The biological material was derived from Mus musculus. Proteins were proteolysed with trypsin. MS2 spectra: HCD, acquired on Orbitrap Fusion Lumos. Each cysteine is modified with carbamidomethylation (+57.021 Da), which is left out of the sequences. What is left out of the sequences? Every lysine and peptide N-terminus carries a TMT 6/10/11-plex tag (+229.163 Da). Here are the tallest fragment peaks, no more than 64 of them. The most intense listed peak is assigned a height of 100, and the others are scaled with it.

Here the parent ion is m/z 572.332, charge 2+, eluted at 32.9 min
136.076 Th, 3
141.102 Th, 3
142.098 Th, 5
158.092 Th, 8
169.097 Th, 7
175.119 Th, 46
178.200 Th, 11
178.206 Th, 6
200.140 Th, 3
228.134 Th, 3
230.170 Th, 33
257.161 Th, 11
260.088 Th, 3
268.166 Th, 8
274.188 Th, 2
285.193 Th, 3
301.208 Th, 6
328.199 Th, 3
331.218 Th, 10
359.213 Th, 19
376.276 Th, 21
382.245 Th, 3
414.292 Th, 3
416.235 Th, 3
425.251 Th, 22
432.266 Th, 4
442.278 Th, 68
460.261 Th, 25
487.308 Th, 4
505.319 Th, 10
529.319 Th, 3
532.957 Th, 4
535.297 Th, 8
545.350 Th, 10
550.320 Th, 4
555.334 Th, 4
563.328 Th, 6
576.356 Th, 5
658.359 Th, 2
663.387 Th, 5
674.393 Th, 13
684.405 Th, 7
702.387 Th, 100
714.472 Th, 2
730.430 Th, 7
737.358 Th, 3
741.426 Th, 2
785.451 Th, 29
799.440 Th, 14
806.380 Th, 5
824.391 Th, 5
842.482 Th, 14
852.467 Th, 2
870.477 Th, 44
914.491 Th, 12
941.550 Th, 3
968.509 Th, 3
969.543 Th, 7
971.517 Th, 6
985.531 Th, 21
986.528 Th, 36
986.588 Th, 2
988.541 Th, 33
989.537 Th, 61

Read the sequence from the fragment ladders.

Precursor at m/z 572.332 and 2+, hence neutral mass 1142.649 Da.

From the C-terminus, the y series, with water plus one proton (19.018) as its origin:
y1 175.119: +156.101 = R
y2 274.188: +99.069 = V
y4 442.278: +168.090 = a gap that fits A + P (order open)
y6 684.405: +242.127 = a gap that fits E + L/I (order open)
y7 785.451: +101.046 = T
Subtract the last y ion from the whole peptide (MH+): 358.21 = E with the terminal +229.16

Series: b; read from: N-terminus; start: a proton (1.007):
b1 359.213: +358.206 = E with the terminal +229.16
b2 460.261: +101.048 = T
b4 702.387: +242.126 = a gap that fits E + L/I (order open)
b5 799.440: +97.053 = P
b6 870.477: +71.037 = A
b7 969.543: +99.066 = V
Delta (MH+ - H2O - last b): 156.10 = R

That gives ET<gap 242.126>PAVR; these steps do not settle the rest.

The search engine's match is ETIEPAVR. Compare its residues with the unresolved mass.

IE accounts for the 242.126 gap (calc. 242.127).
The peptide's calculated mass is 1142.650 Da.

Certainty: 99%
Fragment matches: internal PA-CO at 141.102 | y1-NH3 at 158.092 | internal PA at 169.097 | y1 at 175.119 | whole tag at 230.170 | y2-NH3 at 257.161 | internal PAV at 268.166 | y2 at 274.188 | y3-NH3 at 328.199 | a1 at 331.218 | b1 at 359.213 | y4-NH3 at 425.251 | a2 at 432.266 | y4 at 442.278 | b2 at 460.261 | a3 at 545.350 | b3-H2O at 555.334 | p-H2O^2 at 563.328 | a4 at 674.393 | y6 at 684.405 | b4 at 702.387 | y7 at 785.451 | b5 at 799.440 | a6 at 842.482 | b6-H2O at 852.467 | b6 at 870.477 | a7 at 941.550 | b7 at 969.543